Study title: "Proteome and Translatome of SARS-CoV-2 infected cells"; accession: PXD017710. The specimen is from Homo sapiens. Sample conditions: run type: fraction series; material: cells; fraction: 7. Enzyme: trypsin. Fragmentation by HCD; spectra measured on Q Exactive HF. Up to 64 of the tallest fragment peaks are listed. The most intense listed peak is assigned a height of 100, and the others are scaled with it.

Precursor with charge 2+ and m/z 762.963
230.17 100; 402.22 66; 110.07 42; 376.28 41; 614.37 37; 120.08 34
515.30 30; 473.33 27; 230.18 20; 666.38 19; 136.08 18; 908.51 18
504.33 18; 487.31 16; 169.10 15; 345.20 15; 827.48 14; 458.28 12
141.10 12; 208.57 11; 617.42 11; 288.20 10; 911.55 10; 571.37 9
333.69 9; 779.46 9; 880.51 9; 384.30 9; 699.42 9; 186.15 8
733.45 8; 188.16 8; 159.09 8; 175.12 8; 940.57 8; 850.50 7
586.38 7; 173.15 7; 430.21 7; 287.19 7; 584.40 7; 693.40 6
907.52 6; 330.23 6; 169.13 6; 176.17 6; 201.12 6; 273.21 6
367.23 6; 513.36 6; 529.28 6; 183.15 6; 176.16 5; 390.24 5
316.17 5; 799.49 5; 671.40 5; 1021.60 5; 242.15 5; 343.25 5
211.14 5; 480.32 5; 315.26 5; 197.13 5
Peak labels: 120.08 imm(F); 230.17 whole tag; 287.19 b1; 376.28 y1; 402.22 b2; 487.31 a3; 504.33 y2; 515.30 b3; 586.38 a4; 614.37 b4; 617.42 y3; 880.51 a6; 908.51 b6; 911.55 y5; 1021.60 b7
Match: (tmt)-GDIVFFLQK(tmt) (confident)
PTMs: a TMT 6/10/11-plex tag on the N-terminus and a TMT 6/10/11-plex tag on K9
Theoretical neutral mass: 1523.9117 Da
Explained intensity: 47%
Bond coverage: 7 of 8
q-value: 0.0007
Measured neutral mass: 1523.911 Da
Residues the ladder does not order: none